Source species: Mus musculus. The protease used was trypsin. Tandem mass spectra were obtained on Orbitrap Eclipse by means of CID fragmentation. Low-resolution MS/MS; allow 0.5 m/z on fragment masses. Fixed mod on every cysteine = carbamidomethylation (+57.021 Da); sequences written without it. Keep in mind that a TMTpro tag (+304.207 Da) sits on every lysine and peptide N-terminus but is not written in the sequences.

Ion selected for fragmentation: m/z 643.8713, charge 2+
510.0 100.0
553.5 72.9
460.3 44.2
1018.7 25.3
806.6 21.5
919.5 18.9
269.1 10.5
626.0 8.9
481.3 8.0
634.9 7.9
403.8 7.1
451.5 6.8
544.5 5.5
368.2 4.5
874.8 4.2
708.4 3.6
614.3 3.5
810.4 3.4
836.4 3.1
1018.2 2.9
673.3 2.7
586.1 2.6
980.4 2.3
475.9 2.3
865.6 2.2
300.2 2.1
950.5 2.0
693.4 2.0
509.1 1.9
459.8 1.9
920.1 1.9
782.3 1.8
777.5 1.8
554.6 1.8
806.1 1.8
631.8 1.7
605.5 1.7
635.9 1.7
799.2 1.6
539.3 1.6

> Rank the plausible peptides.
TVMGILVSY, 99%

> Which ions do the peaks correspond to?
y2 +SY (269.1), y3 +V (368.2), y4 +L (481.3), b5 (806.6), b6 +L (919.5), b7 +V (1018.7), precursor-H2O(2+) (634.9)

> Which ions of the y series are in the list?
y2, y3 and y4.